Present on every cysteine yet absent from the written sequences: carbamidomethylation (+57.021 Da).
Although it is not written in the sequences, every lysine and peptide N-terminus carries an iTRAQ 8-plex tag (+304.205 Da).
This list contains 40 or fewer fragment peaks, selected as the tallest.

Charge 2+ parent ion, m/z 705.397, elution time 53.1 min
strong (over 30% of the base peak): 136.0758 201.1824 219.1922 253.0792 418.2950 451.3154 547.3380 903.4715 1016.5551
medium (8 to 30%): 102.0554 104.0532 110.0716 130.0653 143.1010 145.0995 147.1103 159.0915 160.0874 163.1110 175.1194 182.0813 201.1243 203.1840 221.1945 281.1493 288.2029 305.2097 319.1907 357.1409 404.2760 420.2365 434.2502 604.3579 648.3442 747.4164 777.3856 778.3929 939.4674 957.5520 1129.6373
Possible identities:
1. LEGPSDLIVY 99%
Molecular formula: C58[13C]7H104N13[15N]O20 | Intensity explained: 49% | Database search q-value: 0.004 | Protein's organism: Penaeus vannamei | Precursor neutral mass: 1408.779 Da | Peptide ends: one end was not made by the enzyme | Order not fixed by the main ion series: P4-D6
Peak assignments:
102.0554  imm(E)
136.0758  imm(Y)
182.0813  y1
281.1493  y2
305.2097  intact tag
357.1409  int GPSD
418.2950  b1
547.3380  b2
604.3579  b3
903.4715  b6
1016.5551  b7
1129.6373  b8

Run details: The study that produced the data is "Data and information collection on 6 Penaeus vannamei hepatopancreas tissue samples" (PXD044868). The analysed material came from Penaeus vannamei. Sample details: material: hepatopancreas; treatment: white spot syndrome virus infection; time: 12 h post infection. The digesting enzyme was trypsin. Data acquired on Q Exactive HF.